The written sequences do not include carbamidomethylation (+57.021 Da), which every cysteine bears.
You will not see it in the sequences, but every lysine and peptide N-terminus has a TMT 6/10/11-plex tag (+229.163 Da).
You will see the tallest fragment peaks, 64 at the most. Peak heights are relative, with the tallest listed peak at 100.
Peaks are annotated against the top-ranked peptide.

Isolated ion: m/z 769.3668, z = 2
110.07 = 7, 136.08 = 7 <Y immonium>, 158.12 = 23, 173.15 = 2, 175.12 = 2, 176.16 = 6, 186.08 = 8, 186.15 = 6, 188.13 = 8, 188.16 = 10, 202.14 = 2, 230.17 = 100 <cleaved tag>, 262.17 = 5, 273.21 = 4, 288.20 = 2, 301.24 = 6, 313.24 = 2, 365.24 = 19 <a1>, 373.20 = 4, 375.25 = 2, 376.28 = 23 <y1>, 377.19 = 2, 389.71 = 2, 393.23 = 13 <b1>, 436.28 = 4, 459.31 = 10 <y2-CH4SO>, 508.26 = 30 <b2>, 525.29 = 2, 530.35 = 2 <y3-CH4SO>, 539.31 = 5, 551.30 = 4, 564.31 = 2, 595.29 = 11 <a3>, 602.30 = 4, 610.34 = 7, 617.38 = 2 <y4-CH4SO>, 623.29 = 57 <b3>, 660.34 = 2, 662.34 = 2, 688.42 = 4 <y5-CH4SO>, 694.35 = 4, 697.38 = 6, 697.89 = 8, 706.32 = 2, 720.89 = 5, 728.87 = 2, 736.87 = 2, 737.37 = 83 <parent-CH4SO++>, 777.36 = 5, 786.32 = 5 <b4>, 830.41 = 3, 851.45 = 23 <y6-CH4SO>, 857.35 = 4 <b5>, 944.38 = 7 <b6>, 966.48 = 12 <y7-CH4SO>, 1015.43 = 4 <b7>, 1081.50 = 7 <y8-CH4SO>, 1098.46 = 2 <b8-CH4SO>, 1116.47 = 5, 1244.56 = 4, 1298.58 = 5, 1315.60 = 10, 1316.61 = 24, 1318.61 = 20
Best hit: YDDM(+31.99)ASAM(+15.99)K, probability 0.90
Explained intensity: 64%
Bonds covered: 8 of 8
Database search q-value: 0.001
Source protein: 14-3-3 protein eta (Ywhah, P68510)
Measured neutral mass: 1536.719 Da

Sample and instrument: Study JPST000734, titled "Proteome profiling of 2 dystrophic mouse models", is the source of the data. The sample material stems from Mus musculus. The sample: strain: C57BL/6 background; material: tibialis anterior muscle; health: mixed: healthy and Duchenne muscular dystrophy models; time: 80 weeks of age; multiplexed genotypes: wild type, mdx, mdx52 (3 mice each); fraction: IEF fraction 24. The peptides come from proteins digested with trypsin. Acquired on Q Exactive with HCD.